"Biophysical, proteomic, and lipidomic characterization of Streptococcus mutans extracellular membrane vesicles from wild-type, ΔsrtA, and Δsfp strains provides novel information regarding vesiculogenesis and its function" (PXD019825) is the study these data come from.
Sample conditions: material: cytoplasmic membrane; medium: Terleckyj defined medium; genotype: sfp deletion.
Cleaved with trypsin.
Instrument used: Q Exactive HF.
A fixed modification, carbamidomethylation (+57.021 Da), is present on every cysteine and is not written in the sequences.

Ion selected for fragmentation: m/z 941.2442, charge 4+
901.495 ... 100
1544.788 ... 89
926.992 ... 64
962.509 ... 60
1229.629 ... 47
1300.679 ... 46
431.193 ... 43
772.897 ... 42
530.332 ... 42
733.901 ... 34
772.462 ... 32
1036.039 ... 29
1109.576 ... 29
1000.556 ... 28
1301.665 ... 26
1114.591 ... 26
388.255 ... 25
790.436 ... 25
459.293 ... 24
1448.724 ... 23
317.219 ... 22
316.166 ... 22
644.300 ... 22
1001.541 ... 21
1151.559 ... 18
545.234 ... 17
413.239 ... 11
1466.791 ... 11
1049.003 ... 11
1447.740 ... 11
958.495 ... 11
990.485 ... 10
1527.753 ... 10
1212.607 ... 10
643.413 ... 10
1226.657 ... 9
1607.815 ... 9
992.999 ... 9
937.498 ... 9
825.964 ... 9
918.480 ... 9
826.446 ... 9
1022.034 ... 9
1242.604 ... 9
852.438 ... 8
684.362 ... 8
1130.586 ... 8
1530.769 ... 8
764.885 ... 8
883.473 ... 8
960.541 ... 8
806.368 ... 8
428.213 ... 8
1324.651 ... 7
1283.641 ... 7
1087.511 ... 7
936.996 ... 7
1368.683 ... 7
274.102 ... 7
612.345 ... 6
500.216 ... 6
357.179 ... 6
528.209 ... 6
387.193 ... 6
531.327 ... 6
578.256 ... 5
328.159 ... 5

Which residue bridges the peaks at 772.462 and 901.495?
That is a gap of 129.033, so it matches glutamate (E) (residue mass 129.043).

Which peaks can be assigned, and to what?
317.219 y3
388.255 y4
459.293 y5
530.332 y6
643.413 y7
772.462 y8
901.495 y9
1000.556 y10
1114.591 y11
1229.629 y12
1300.679 y13
1447.740 y14
1544.788 y15
772.897 y15++
413.239 b4
612.345 b6
684.362 b13++
1466.791 b14
733.901 b14++
790.436 b15++
825.964 b16++
926.992 b18++
962.509 b19++
1036.039 b20++
1109.576 b21++
1324.651 b25++
883.473 y9-H2O
1212.607 y12-NH3
1283.641 y13-NH3
1527.753 y15-NH3
918.480 b18-NH3++
1607.815 b30-H2O++
936.996 p-NH3++++
274.102 internal ASD
316.166 internal PFA
357.179 internal IDQ
428.213 internal AIDQ
431.193 internal PFAD
545.234 internal PFADN
644.300 internal PFADNV

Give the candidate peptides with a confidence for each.
IAIDQAKDRLDGAVLASDAFFPFADNVEEIAAAGIK 99%

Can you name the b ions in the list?
b4, b6, b13, b14, b15, b16, b18, b19, b20, b21 and b25.

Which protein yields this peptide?
Bifunctional purine biosynthesis protein PurH (purH, Q8DWK8), residues 445 to 480.